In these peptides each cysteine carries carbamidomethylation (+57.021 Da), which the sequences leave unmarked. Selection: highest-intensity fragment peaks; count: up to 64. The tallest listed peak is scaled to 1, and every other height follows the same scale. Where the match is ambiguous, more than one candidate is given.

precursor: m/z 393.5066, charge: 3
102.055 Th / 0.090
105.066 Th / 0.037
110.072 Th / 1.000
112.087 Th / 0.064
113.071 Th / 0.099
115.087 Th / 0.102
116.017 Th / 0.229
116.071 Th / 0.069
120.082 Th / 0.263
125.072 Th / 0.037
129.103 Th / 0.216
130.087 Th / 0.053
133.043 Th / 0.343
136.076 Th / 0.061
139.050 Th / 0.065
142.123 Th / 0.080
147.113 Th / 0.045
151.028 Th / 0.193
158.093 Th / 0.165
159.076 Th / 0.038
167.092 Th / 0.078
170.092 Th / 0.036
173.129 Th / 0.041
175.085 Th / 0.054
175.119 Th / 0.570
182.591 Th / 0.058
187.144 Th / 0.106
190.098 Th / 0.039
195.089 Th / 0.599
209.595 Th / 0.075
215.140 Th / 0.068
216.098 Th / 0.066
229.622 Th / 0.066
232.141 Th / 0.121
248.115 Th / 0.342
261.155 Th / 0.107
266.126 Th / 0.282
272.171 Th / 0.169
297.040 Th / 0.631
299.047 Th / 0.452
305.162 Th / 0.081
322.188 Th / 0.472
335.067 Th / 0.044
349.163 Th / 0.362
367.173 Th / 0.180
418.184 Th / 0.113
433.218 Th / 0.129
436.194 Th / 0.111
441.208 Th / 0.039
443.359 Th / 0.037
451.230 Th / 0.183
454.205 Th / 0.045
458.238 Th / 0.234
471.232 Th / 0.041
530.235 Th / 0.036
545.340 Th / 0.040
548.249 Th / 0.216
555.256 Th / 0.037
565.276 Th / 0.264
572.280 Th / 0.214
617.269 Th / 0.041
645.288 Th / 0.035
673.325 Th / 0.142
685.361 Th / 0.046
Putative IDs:
1) HGATSCNEFR, probability 99%
Mods: only the fixed ones | Chemical formula: C47H71N17O17S | Precursor mass error: +3.8 ppm | Precursor neutral mass: 1177.498 Da
Peak labels: immonium H at 110.072, b2 at 195.089, y1 at 175.119, y2 at 322.188, b4-H2O at 349.163, immonium C(cam) at 133.043, b3-H2O at 248.115, b3 at 266.126, y4 at 565.276, immonium F at 120.082, y4-NH3 at 548.249, y3 at 451.230, b4 at 367.173, y1-NH3 at 158.093, y3-H2O at 433.218, b5-H2O at 436.194, immonium E at 102.055, y2-NH3 at 305.162, a2 at 167.092, immonium R-NH3 at 112.087, b4-H2O 2+ at 175.085, b5 at 454.205

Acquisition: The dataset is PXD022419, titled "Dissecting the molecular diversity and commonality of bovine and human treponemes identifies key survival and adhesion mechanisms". The sample: material: cell pellet. Cleaved with trypsin. Instrument for these spectra: Q Exactive.